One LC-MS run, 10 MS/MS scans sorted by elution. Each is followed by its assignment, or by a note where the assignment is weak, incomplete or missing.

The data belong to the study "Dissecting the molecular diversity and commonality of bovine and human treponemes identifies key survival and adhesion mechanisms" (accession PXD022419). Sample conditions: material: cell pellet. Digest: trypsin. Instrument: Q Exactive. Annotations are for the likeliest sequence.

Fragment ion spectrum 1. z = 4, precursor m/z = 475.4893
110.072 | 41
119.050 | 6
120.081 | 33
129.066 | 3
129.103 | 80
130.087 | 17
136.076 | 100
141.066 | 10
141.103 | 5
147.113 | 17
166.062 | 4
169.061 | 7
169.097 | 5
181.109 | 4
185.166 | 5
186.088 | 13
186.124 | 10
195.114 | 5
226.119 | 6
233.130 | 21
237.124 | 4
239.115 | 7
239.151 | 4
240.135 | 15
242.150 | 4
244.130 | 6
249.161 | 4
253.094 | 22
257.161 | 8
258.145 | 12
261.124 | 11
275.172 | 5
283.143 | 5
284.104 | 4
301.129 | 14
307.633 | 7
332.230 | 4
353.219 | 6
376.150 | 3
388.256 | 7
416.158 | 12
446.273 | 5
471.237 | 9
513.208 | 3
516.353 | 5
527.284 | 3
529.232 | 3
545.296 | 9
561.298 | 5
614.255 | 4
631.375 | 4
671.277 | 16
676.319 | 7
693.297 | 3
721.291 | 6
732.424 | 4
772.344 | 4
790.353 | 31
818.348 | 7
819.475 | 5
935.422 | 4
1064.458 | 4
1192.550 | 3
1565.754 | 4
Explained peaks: y1 +K = 147.11; y2 +Q = 275.17; y3 +I = 388.26; y4 +K = 516.35; y5 +D = 631.38; y6 +T = 732.42; y1-H2O = 129.10; y1-NH3 = 130.09; y2-H2O = 257.16; y2-NH3 = 258.15; precursor-NH3++++ = 471.24; int. PYTHD = 614.26; int. PYTHDG = 671.28; Imm-H = 110.07; Imm-F = 120.08; Imm-Y = 136.08
Best match: VPYTHDGFYSTDKIQK, 0.90
Calculated mass: 1897.9210 Da
Mass error: +3.7 ppm
Backbone bonds with an ion: 6 of 15
Likely also present: ANVIYHDPYIKEC(+57.02)VDDNGKK, 5+, precursor 476.44. Ions: b2 = 186.09; y3 = 332.23; y4 = 446.27; y5 = 561.30; y8 = 935.42; y13 = 1565.75

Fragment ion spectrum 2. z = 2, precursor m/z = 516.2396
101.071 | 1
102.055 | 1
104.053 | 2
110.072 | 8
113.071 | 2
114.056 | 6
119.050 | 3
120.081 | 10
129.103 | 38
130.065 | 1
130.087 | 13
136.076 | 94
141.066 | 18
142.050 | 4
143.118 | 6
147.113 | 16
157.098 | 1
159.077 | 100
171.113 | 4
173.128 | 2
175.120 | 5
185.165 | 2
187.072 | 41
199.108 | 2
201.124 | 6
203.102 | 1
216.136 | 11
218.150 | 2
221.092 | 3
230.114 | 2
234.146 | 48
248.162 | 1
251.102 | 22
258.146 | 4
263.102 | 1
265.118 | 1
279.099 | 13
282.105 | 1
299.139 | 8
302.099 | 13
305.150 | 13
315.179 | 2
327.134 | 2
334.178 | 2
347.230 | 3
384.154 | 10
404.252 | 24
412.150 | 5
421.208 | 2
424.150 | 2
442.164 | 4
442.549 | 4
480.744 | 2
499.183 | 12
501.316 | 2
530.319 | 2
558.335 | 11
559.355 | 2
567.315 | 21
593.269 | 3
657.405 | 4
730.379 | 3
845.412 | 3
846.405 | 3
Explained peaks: y1 +K = 147.11; y2 +S = 234.15; y3 +I = 347.23; y4 +G = 404.25; y5 +Y = 567.32; y6 +Y = 730.38; y7 +D = 845.41; b2 +DA = 187.07; b3 +D = 302.10; y1-H2O = 129.10; y1-NH3 = 130.09; y2-H2O = 216.14; a2 = 159.08; int. GI-CO = 143.12; int. GI = 171.11; int. IS-CO = 173.13; int. IS = 201.12; int. YG = 221.09; int. DY-CO = 251.10; int. GIS = 258.15; int. DY = 279.10; int. YY-CO = 299.14; int. YY = 327.13; int. YGI = 334.18; int. YYG = 384.15; int. YGIS = 421.21; int. DYY = 442.16; int. DYYG = 499.18; Imm-Y = 136.08
Best match: DADYYGISK, 0.99
Calculated mass: 1030.4607 Da
Mass error: +3.8 ppm
Backbone bonds with an ion: 7 of 8

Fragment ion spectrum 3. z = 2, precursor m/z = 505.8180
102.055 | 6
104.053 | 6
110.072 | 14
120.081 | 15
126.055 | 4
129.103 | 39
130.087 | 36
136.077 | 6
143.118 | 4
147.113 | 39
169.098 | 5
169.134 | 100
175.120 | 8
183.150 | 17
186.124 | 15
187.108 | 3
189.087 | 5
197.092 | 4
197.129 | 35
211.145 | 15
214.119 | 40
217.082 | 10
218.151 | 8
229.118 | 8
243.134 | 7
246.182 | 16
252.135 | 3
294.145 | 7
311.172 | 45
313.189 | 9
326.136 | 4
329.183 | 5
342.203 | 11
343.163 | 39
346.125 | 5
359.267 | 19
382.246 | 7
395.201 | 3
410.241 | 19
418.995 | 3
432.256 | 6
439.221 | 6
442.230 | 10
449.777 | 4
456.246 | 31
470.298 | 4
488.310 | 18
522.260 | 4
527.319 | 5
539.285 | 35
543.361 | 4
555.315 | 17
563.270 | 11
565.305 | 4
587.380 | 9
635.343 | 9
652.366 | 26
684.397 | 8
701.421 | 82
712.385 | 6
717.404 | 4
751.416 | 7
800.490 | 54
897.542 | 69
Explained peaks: y1 +K = 147.11; y2 +V = 246.18; y3 +L = 359.27; y4 +E = 488.31; y5 +V = 587.38; y6 +N = 701.42; y7 +V = 800.49; y8 +P = 897.54; b2 +IP = 211.15; b6 = 652.37; y1-H2O = 129.10; y1-NH3 = 130.09; y4-H2O = 470.30; y6-NH3 = 684.40; b6-NH3 = 635.34; a2 = 183.15; int. PV-CO = 169.13; int. VN-CO = 186.12; int. PV = 197.13; int. VN = 214.12; int. VE = 229.12; int. EL = 243.13; int. PVN = 311.17; int. VNV = 313.19; int. VEL = 342.20; int. NVE = 343.16; int. PVNV = 410.24; int. VNVE = 442.23; int. NVEL = 456.25; int. PVNVE = 539.29; Imm-E = 102.06
Best match: IPVNVELVK, 0.99
Calculated mass: 1009.6172 Da
Mass error: +4.2 ppm
Backbone bonds with an ion: 8 of 8

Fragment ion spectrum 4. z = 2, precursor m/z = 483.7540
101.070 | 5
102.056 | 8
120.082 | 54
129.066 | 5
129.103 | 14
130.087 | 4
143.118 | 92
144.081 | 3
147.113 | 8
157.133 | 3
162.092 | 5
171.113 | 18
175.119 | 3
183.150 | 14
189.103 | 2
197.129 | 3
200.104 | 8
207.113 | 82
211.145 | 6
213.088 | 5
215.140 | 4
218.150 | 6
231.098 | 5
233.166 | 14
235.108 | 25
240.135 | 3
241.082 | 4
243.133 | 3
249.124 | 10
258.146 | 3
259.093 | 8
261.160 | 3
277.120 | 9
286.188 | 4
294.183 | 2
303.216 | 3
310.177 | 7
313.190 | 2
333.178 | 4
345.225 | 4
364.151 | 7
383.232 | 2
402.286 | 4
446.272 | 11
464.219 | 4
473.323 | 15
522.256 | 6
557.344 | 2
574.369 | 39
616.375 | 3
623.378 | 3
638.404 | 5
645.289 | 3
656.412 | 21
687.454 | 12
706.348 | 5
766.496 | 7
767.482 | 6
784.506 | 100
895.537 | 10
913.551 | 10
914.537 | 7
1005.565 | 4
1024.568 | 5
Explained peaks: y1 +K = 147.11; y2 +A = 218.15; y3 +D = 333.18; y4 +M = 464.22; y6 +EI = 706.35; b2 +FI = 261.16; y1-H2O = 129.10; y1-NH3 = 130.09; a2 = 233.17; Imm-E = 102.06; Imm-F = 120.08
Best match: FIEIMDAK, 0.90
Calculated mass: 965.4892 Da
Mass error: +4.4 ppm
Backbone bonds with an ion: 5 of 7
Likely also present: GLSFEEPLTAVRK, 3+, precursor 482.94. Ions: b2 = 171.11; b3 = 258.15; y2 = 303.22; y3 = 402.29; y4 = 473.32; y5 = 574.37; y6 = 687.45; y7 = 784.51; y8 = 913.55

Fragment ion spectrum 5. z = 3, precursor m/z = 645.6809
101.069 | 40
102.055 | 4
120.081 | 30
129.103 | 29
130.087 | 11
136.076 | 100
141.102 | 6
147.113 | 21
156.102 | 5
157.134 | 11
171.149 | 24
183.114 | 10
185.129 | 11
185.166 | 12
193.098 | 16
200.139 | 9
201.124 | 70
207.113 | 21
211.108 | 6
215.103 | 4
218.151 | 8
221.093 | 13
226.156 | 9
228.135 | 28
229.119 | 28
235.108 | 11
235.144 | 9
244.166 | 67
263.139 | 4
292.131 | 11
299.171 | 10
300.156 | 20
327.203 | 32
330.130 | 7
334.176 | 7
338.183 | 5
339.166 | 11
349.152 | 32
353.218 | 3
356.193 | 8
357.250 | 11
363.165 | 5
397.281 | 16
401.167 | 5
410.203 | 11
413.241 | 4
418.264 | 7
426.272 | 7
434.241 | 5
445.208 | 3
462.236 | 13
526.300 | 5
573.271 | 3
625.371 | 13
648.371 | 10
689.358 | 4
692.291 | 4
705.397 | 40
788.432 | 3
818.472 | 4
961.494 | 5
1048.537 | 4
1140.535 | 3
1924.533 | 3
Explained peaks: y1 +K = 147.11; y2 +P = 244.17; y3 +L = 357.25; y5 +YQ = 648.37; y6 +G = 705.40; y7 +I = 818.47; y9 +DD = 1048.54; b3 +VVQ = 327.20; b4 +V = 426.27; b6 +QA = 625.37; b7 +Y = 788.43; y1-H2O = 129.10; y1-NH3 = 130.09; y2-H2O = 226.16; a2 = 171.15; int. VQA = 299.17; int. VDD = 330.13; int. AYV = 334.18; int. GYQ = 349.15; int. QVQ = 356.19; int. QAY = 363.17; int. DDIG = 401.17; int. VQAY = 462.24; Imm-Y = 136.08
Best match: VVQVQAYVDDIGYQLPK, 0.90; else VQVVQAYVDDIGYQLPK, 0.05
Two adjacent residues could be the other way round.
Calculated mass: 1934.0149 Da
Mass error: +3.1 ppm
Backbone bonds with an ion: 11 of 16

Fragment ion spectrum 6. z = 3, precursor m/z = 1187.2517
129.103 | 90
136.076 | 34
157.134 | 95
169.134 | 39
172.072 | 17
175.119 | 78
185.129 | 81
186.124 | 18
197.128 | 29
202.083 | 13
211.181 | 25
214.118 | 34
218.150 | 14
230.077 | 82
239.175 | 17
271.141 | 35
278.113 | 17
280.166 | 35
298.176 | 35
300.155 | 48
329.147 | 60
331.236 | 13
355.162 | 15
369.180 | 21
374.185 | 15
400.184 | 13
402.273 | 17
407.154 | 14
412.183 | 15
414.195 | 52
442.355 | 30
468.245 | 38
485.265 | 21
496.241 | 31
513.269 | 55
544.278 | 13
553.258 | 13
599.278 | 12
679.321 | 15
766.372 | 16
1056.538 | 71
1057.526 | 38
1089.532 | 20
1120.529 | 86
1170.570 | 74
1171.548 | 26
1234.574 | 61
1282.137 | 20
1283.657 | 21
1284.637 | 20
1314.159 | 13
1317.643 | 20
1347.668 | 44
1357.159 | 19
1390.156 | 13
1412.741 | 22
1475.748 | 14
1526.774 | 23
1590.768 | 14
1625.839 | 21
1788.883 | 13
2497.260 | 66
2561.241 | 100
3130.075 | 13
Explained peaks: y1 +R = 175.12; y5 = 679.32; y10 = 1120.53; y11 +N = 1234.57; y12 +I = 1347.67; y13 +K = 1475.75; y14 +D = 1590.77; y22 = 2561.24; b2 +AI = 185.13; b3 +D = 300.16; b4 +N = 414.20; b5 +V = 513.27; y10-CH4SO = 1056.54; y11-CH4SO = 1170.57; y12-CH4SO = 1283.66; y14-CH4SO = 1526.77; y15-CH4SO = 1625.84; y22-CH4SO = 2497.26; b5-NH3 = 496.24; b6-NH3 = 553.26; b8-NH3 = 766.37; a2 = 157.13; int. NVG = 271.14; int. PVT-H2O = 280.17; int. PVT = 298.18; int. DNV = 329.15; int. YTF = 412.18; Imm-Y = 136.08
Best match: AIDNVGNVSEPVTYTFYVDKINPASSVEM(+15.99)IDR, 0.90
Calculated mass: 3558.7188 Da
Mass error: +4.1 ppm
Backbone bonds with an ion: 12 of 31

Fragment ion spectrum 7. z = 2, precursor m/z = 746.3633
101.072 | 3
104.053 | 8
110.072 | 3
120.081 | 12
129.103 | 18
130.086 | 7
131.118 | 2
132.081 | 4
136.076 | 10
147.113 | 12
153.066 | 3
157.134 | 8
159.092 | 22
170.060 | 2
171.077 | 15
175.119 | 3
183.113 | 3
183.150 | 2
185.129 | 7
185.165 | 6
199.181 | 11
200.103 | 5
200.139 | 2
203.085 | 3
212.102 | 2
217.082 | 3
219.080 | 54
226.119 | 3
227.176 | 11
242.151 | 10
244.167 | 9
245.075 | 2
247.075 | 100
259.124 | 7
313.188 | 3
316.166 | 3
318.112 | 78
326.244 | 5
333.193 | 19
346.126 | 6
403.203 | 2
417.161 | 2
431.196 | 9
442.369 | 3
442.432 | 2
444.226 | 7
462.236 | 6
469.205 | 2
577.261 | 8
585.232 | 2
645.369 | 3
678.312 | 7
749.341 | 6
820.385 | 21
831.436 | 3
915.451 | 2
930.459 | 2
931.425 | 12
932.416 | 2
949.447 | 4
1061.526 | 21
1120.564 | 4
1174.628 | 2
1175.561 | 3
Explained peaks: y1 +K = 147.11; y2 +W = 333.19; y3 +E = 462.24; y4 +D = 577.26; y5 +T = 678.31; y6 +A = 749.34; y7 +A = 820.39; y9 +LQ = 1061.53; b2 +DM = 247.08; b3 +A = 318.11; b4 +I = 431.20; b9 = 915.45; y1-H2O = 129.10; y1-NH3 = 130.09; y2-NH3 = 316.17; y3-H2O = 444.23; y8-NH3 = 931.43; a2 = 219.08; a4 = 403.20; int. AI-CO = 157.13; int. AI = 185.13; int. IL-CO = 199.18; int. QA = 200.10; int. MA = 203.09; int. TD = 217.08; int. IL = 227.18; int. LQ = 242.15; int. DE = 245.08; int. LQA = 313.19; int. TDE = 346.13; int. ATDE = 417.16; Imm-Q = 101.07; Imm-M = 104.05; Imm-W = 159.09
Best match: DMAILQAATDEWK, 0.99
Calculated mass: 1490.7075 Da
Mass error: +3.0 ppm
Backbone bonds with an ion: 10 of 12

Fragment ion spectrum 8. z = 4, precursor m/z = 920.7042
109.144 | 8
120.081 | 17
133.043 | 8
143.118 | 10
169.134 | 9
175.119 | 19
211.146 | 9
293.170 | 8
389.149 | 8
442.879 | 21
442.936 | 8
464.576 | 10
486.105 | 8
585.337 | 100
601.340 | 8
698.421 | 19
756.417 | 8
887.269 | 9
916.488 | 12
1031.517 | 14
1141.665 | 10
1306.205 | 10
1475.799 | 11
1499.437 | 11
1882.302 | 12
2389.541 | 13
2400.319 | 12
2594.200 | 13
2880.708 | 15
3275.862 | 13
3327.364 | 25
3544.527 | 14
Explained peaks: y1 +R = 175.12; y5 = 585.34; y5++ = 293.17; y6 +I = 698.42; y8 +SM = 916.49; y9 +D = 1031.52; b2 +LP = 211.15; b6 = 601.34; int. C(+57.02)LD = 389.15; Imm-F = 120.08; Imm-C(cam) = 133.04
Best match: LPVSGFITDATASLTSDVHGFC(+57.02)VC(+57.02)LDSMIPLAER, 0.60

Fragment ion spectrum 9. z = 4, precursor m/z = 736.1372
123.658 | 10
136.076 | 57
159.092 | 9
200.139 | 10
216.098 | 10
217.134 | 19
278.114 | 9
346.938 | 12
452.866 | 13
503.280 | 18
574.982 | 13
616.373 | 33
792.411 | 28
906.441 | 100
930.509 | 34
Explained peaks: y5 = 503.28; y6 +L = 616.37; y9 +SQV = 930.51; b6 = 792.41; b7 +N = 906.44; int. SQ = 216.10; int. YN = 278.11; Imm-Y = 136.08
Best match: MRVEYINPFSEAAYNILSQVLGGEIK, 0.60

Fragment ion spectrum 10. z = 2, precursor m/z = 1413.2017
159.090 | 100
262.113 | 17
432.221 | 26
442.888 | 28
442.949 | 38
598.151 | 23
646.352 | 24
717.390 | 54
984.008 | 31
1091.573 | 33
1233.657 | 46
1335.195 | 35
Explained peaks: y3 +QER = 432.22; y5 +TI = 646.35; y6 +A = 717.39; y11 = 1233.66; Imm-W = 159.09
Best match: GMAWLDTGTFNGLLDAANFIATIQER, 0.60